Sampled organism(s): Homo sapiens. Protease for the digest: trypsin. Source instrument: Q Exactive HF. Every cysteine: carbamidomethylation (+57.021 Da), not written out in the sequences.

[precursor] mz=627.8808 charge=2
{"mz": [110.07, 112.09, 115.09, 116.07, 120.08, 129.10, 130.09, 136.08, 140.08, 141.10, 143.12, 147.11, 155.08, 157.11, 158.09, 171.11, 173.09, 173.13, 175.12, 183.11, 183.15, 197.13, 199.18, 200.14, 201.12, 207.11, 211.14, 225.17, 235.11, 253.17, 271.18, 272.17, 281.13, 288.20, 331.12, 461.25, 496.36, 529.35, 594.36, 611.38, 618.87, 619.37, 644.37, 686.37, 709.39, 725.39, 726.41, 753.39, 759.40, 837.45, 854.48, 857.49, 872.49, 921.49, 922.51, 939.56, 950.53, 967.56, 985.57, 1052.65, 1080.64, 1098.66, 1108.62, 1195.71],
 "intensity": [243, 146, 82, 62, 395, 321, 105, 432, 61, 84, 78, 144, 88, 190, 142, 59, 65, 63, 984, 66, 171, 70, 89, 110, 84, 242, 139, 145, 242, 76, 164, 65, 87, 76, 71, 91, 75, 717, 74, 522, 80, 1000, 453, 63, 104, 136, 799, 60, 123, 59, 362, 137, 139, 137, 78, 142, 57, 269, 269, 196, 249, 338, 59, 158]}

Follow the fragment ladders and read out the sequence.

The uncharged mass of the precursor at m/z 627.8808 (2+) is 1253.747 Da.

y ladder from the C-terminus, baseline water + proton = 19.018:
y1 175.12: +156.10 = R
y2 288.20: +113.08 = L/I
y4 529.35: +241.15 = a gap (could be L/I + Q, in either order)
y5 644.37: +115.02 = D
y6 759.40: +115.03 = D
y7 872.49: +113.09 = L/I
y8 985.57: +113.08 = L/I
y9 1098.66: +113.09 = L/I
Between the last y ion and the whole peptide (MH+): 156.09 = R

b series from the N-terminal end, starting value H+ (1.007):
b? 496.36: +495.35 = residues not identified by this step
b? 611.38: +115.02 = D
b? 726.41: +115.03 = D
b? 854.48: +128.07 = Q
b? 967.56: +113.08 = L/I
b? 1080.64: +113.08 = L/I
Step from the final b ion to the whole peptide (MH+ - H2O): 156.10 = R

RLLIDDQLLR matches; calculated mass 1253.746 Da. Caveat: nothing in these steps tells L from I.

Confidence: 99%
Assigned peaks: 112.09 is immonium R-NH3, 157.11 is y1-H2O+, 158.09 is y1-NH3+, 175.12 is y1+, 253.17 is b2-NH3+, 271.18 is y2-NH3+, 288.20 is y2+, 496.36 is b4+, 529.35 is y4+, 594.36 is b5-NH3+, 611.38 is b5+, 618.87 is prec-H2O++, 619.37 is prec-NH3++, 644.37 is y5+, 709.39 is b6-NH3+, 726.41 is b6+, 759.40 is y6+, 837.45 is b7-NH3+, 854.48 is b7+, 872.49 is y7+, 939.56 is a8+, 950.53 is b8-NH3+, 967.56 is b8+, 985.57 is y8+, 1052.65 is a9+, 1080.64 is b9+, 1098.66 is y9+